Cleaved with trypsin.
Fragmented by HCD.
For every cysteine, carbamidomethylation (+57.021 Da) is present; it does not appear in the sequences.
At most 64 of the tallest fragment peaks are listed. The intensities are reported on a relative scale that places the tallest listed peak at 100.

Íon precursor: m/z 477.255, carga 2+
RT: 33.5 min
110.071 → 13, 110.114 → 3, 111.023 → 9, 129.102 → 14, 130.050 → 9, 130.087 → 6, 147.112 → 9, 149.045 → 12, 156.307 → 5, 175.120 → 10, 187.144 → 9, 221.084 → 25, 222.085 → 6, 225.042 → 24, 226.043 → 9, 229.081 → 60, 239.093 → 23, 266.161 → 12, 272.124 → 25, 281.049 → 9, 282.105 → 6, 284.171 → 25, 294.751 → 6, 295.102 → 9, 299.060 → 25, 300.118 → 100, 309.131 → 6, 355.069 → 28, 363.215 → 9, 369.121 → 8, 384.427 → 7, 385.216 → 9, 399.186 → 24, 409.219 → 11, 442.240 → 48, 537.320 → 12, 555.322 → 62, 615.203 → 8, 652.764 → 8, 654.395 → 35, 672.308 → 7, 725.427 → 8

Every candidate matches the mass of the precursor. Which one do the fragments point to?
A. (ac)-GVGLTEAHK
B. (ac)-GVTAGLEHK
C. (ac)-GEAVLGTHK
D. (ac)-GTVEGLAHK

Option C: (ac)-GEAVLGTHK.

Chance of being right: 99%
Peak identities:
b3	300.12
y5	555.32
b2	229.08
y4	442.24
y6	654.40
a3	272.12
y2	284.17
b4	399.19
y1-18	129.10
immonium H	110.07
y2-18	266.16
int LGTH	409.22
y7^2+	363.22
y1	147.11
y3	385.22
y7	725.43
b3-18	282.11
y1-17	130.09